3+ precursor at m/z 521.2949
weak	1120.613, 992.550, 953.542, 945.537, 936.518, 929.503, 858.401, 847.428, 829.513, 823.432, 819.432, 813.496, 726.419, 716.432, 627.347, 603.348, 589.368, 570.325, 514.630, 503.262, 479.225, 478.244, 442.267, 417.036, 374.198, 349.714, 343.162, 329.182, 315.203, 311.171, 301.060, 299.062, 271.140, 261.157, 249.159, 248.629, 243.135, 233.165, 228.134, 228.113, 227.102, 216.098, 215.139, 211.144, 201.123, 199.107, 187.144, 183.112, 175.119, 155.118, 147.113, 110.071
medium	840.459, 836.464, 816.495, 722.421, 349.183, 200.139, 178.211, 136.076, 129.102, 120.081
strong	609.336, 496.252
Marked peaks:
y1: 147.11
y5: 609.34
y8: 836.46
y10: 992.55
y11: 1120.61
b2: 199.11
b5: 570.33
b6: 627.35
b7: 726.42
b10: 953.54
y1-H2O: 129.10
y8-NH3: 819.43
b10-NH3: 936.52
internal GIG: 228.13
imm. F: 120.08
Interpretation: [+42.0106]-GVKN[+0.9840]KGVGIGSFIN[+0.9840]K
Confidence: weak
Also possible: [+42.0106]-GVKN[+0.9840]KGVGIGSFINK as its M+1 isotope (weak); [+42.0106]-GVKN[+0.9840]KGVGGISFIN[+0.9840]K (very weak)
Precursor neutral mass: 1560.863 Da

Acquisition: This sample is of Borreliella burgdorferi origin. Sample details: run type: fraction series; strain: B31-5A4; extract: total proteome, high pH reversed-phase fractionation; fraction: fraction 4.